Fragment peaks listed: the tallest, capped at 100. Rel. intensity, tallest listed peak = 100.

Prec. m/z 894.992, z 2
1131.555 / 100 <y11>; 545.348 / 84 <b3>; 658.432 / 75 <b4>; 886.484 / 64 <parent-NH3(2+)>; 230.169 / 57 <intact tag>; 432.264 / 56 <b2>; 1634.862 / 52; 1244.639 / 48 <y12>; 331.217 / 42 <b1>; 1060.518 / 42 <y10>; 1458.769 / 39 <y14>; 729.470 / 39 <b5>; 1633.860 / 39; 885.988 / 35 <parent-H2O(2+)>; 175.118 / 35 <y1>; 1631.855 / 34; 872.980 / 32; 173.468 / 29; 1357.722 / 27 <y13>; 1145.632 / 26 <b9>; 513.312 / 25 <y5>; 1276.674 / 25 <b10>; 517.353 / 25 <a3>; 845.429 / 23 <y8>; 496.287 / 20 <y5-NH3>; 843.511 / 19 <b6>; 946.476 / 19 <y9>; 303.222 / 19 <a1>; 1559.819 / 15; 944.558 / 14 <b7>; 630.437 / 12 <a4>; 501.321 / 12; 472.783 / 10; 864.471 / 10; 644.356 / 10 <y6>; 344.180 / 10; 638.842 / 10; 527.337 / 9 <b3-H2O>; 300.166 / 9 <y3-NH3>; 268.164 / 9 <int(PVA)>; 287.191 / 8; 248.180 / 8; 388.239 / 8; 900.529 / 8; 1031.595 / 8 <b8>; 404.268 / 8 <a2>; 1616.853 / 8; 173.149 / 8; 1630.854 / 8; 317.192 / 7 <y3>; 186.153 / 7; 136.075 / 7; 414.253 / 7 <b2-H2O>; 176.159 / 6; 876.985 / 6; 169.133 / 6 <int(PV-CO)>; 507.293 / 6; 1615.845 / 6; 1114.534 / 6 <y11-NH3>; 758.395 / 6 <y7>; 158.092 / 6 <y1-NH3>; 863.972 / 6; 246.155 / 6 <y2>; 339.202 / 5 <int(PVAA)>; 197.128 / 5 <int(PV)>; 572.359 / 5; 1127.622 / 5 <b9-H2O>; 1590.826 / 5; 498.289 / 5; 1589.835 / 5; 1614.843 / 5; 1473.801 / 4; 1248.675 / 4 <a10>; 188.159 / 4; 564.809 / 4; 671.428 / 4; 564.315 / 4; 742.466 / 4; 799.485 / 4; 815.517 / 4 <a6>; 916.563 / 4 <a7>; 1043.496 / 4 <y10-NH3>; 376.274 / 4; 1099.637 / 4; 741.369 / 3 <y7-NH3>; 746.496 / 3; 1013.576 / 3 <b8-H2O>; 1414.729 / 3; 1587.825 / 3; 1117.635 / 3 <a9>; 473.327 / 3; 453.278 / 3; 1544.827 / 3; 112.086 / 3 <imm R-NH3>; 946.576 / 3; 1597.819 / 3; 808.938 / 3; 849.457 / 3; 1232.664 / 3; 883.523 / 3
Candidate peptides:
* [+229.1629]-TTLIANTSNMPVAAR (prob. 99%)
Modifications: a TMT 6/10/11-plex tag on the N-terminus
Molecular formula: C73[13C]4H134N21[15N]O24S
Theoretical neutral mass: 1787.9767 Da
Backbone bonds with an ion: 13 of 14
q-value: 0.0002
Species: Chaetomium thermophilum

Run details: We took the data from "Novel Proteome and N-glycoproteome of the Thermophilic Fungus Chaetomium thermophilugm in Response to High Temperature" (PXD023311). The biological source of the sample is Thermochaetoides thermophila. Protease: trypsin. Precursors were fragmented using HCD; instrument: Q Exactive Plus.